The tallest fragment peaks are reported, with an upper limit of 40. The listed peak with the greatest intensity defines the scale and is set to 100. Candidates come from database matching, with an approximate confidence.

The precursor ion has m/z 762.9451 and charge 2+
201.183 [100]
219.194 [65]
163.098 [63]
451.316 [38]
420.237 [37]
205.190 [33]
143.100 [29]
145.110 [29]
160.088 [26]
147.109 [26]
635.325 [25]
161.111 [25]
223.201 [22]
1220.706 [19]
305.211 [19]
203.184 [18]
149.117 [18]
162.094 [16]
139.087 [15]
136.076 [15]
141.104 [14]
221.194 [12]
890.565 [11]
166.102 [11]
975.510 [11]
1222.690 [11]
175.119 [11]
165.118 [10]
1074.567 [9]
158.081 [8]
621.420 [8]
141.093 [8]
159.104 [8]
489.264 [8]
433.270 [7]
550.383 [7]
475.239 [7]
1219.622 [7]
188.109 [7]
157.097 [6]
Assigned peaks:
| m/z | ion |
|---|---|
| 451.316 | y1 +K(+304.21) |
| 550.383 | y2 +V |
| 621.420 | y3 +A |
| 420.237 | b1 +(+304.21)-D |
| 635.325 | b3 +TN |
| 1074.567 | b8 |
| 305.211 | tag ion |
Possible peptides:
#1 (+304.21)-DTNPTAAVK(+304.21) [very strong]
Modified residues: an iTRAQ 8-plex tag on the N-terminus and an iTRAQ 8-plex tag on K9
Elemental formula: C52[13C]14H113N17[15N]2O21
Calculated monoisotopic mass: 1523.8769 Da
Taxon: Acanthochromis polyacanthus
Precursor neutral mass: 1523.876 Da

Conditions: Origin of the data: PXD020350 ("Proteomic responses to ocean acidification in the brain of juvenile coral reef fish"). The sample was prepared from Acanthochromis polyacanthus. Conditions of this sample: material: whole brain; time: juvenile, 5 weeks old; extract: protein, tryptic peptides, SCX fractionated; mixed channels: control and elevated CO2 (short-term, long-term, inter-generational) for sensitive and tolerant parental phenotypes. Protease used: trypsin. Instrument used: Q Exactive HF.